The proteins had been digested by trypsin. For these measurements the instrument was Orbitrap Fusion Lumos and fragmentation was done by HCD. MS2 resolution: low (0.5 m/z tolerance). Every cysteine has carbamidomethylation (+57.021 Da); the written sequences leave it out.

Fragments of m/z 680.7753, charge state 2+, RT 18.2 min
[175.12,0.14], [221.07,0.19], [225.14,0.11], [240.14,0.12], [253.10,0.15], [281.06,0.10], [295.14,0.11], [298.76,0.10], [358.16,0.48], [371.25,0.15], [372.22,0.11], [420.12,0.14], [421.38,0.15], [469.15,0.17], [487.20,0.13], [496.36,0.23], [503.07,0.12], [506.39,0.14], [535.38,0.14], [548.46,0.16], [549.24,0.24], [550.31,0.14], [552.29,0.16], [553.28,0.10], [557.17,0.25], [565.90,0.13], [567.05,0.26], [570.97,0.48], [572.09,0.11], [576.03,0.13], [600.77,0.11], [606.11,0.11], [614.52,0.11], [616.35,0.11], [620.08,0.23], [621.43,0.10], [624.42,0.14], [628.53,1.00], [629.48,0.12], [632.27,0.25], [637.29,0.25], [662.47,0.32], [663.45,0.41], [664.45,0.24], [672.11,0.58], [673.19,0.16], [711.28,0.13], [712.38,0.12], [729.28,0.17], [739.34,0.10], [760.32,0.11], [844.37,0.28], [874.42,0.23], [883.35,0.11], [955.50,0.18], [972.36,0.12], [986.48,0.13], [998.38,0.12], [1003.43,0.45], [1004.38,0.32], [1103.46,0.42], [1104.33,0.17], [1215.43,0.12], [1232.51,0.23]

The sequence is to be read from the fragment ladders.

At charge 2+, a precursor m/z of 680.7753 gives a neutral mass of 1359.536 Da.

Reading the y ions from the C-terminus, with water plus a proton (19.018) as the start:
y2 221.07: +202.05 = a gap that may be A + M, or D + S, or T + T (this step gives no order)
y3 358.16: +137.09 = H
y4 487.20: +129.04 = E
y6 729.28: +242.08 = a gap that may be E + L/I, or K/Q + N (this step gives no order)
y7 844.37: +115.09 = D
y8 972.36: +127.99 = K/Q
y9 1103.46: +131.10 = M
y10 1232.51: +129.05 = E
Mass difference, last y ion to MH+: 128.03 = K/Q

b series | from N-terminus | start H+ (1.007):
b(n) 632.27: +631.26 = a gap of unknown composition
b(n) 760.32: +128.05 = K/Q
b(n) 874.42: +114.10 = N
b(n) 1003.43: +129.01 = E
Remainder from the last b ion to MH+ minus water: 339.10 = a gap of unknown composition

From these steps alone: (K/Q)EM(K/Q)D(K/Q)NEH(202.05 Da).

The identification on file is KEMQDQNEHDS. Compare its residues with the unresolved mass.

DS weighs 202.059, for the gap of 202.05.
The peptide's calculated mass is 1359.536 Da.

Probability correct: 0.99
Peaks accounted for: 628.53 (b10++), 672.11 (precursor-H2O++), 570.97 (b9++), 358.16 (y3), 1003.43 (b8), 1103.46 (y9), 1004.38 (b8 M+1), 844.37 (y7), 632.27 (b5), 1232.51 (y10), 874.42 (b7), 221.07 (y2), 1104.33 (y9 M+1), 469.15 (y4-H2O), 729.28 (y6), 552.29 (y9++), 371.25 (b3-H2O), 487.20 (y4), 711.28 (y6-H2O), 986.48 (b8-NH3), 240.14 (b2-H2O), 1215.43 (y10-NH3), 972.36 (y8), 760.32 (b6)